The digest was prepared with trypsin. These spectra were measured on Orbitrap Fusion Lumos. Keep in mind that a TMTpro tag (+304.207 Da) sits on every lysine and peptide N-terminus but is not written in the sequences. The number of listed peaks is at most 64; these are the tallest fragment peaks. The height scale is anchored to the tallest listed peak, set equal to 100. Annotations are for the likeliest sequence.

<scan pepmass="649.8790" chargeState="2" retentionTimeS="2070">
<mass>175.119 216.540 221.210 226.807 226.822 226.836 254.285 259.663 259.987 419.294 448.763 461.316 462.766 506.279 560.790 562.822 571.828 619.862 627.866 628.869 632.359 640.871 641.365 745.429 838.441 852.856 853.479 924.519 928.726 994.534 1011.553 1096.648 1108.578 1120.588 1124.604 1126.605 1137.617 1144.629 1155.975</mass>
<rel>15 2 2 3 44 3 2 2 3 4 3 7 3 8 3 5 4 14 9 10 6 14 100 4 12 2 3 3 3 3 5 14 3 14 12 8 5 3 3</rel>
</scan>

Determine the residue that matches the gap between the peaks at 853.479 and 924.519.
The gap comes to 71.040. The residue that fits is alanine (A), residue mass 71.037.

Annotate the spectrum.
175.119 y1 +R, 838.441 y8, 461.316 b1 +R, 853.479 b5, 924.519 b6 +A, 462.766 b6²⁺, 1011.553 b7 +S, 506.279 b7²⁺, 562.822 b8²⁺ +I, 994.534 b7-NH3, 640.871 p-H2O²⁺, 641.365 p-NH3²⁺

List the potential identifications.
RGYTAASIR
Est. probability: 95%

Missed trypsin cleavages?
1 missed: after R1.

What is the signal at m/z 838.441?
The ion observed at m/z 838.441 is y8. It represents the last 8 residues (GYTAASIR), charge 1+.